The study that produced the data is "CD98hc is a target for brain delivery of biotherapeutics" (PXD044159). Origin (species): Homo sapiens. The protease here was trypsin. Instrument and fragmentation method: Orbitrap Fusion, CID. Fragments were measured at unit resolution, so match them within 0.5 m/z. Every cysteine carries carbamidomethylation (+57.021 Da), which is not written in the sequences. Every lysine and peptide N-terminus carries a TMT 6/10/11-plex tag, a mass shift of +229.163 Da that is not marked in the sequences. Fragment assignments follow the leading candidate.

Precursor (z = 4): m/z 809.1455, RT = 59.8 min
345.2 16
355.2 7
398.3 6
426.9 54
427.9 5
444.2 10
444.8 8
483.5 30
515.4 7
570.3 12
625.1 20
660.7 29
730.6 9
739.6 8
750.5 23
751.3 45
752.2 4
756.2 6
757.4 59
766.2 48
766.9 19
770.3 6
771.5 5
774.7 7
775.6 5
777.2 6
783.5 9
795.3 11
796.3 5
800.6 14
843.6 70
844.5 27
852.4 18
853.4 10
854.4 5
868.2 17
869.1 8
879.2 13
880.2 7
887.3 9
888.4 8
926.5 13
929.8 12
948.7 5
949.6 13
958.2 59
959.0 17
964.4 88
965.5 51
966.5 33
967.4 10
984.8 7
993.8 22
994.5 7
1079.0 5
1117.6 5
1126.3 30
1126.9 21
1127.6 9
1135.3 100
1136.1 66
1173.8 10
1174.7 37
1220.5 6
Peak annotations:
mz,ion
345.2,y3
515.4,y5
887.3,y9
444.2,y9 2+
750.5,y15 2+
843.6,y17 2+
879.2,y18 2+
929.8,y19 2+
958.2,y20 2+
993.8,y21 2+
1135.3,y24 2+
570.3,b4
795.3,b6
852.4,b7
426.9,b7 2+
483.5,b8 2+
739.6,b14 2+
868.2,b17 2+
757.4,y24 3+ or y8-NH3
796.3,b6 iso1
853.4,b7 iso1
What it could be:
1. GP[Oxidation]P[Oxidation]GPQGLP[Oxidation]GLAGTAGEP[Oxidation]GRDGNP[Oxidation]GSDGLP[Oxidation]GR (weak, 60%)
2. GPP[Oxidation]GP[Oxidation]QGLP[Oxidation]GLAGTAGEP[Oxidation]GRDGNP[Oxidation]GSDGLP[Oxidation]GR (very weak, 10%)
The peaks do not settle the modification site.
Observed mass: 3232.553 Da